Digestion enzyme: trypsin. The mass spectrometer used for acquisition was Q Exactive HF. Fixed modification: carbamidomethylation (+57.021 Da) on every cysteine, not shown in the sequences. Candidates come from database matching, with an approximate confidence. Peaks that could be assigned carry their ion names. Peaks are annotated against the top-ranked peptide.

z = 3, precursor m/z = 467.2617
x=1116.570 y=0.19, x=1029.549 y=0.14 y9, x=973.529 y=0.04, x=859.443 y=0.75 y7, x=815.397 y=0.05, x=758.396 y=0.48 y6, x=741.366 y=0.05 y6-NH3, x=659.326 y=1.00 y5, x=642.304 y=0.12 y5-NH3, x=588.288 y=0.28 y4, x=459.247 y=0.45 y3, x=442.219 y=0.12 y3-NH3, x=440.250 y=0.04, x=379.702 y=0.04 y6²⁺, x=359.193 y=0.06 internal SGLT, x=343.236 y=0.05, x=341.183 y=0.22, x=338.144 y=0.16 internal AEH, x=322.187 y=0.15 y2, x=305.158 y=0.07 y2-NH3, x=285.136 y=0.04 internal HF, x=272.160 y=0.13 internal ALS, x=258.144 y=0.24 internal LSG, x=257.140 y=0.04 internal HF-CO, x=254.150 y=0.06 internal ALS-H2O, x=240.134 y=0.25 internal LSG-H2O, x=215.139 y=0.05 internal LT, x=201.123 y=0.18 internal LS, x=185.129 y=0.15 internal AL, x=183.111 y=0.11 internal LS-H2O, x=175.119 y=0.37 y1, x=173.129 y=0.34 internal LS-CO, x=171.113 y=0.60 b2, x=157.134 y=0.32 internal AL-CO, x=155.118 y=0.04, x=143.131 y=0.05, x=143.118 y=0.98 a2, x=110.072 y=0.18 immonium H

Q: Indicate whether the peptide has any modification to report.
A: No, none.

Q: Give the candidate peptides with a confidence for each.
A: VALSGLTVAEHFR
Certainty: 0.98

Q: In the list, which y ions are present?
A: y1, y2, y3, y4, y5, y6, y7 and y9.

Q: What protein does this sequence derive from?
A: ATP synthase subunit beta (atpD, A0A1I7NTC5, Hyphomicrobium facile), residues 233 to 245 (other genes whose proteins hold it: 1).

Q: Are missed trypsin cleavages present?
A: No site was missed.